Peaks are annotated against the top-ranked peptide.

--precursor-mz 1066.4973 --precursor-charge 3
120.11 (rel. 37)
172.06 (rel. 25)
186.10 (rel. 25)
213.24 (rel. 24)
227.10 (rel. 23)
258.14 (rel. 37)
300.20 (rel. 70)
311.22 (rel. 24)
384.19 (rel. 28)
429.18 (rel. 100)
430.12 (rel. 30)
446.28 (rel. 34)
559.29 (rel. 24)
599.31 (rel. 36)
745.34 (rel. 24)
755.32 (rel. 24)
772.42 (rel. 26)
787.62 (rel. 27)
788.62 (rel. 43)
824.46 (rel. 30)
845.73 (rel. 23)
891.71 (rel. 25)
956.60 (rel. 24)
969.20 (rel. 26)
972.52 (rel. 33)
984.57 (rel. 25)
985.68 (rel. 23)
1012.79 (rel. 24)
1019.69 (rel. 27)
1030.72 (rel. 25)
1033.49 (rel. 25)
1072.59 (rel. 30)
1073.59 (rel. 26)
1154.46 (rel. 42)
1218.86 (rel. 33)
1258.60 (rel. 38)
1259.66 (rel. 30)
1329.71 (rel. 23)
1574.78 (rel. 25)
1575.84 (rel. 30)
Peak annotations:
mz,ion
446.28,y4
559.29,y5 +L
824.46,y7 +HQ
1072.59,y9 +TF
1258.60,y11 +GE
1574.78,y14 +GC(cam)V
972.52,y18²⁺
1154.46,y21²⁺ +SEF
1218.86,y22²⁺ +E
172.06,b2 +(cam)-GG
300.20,b3 +Q
429.18,b4 +E
599.31,b6 +LG
745.34,b7-NH3
120.11,immonium F
430.12,b4 M+1
1073.59,y9 M+1
1259.66,y11 M+1
1575.84,y14 M+1
Peptide: (cam)-GGQELGYESEFGQAIGC(cam)VGETFHQLAEVK - low

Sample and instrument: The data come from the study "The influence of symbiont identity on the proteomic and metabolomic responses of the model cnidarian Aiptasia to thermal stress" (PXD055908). Species of origin: Exaiptasia diaphana. The sample: material: host tissue fraction (symbionts removed). The proteins had been digested by trypsin. MS/MS on Orbitrap Fusion Lumos, fragmentation by HCD. MS2 resolution: low (0.5 m/z tolerance).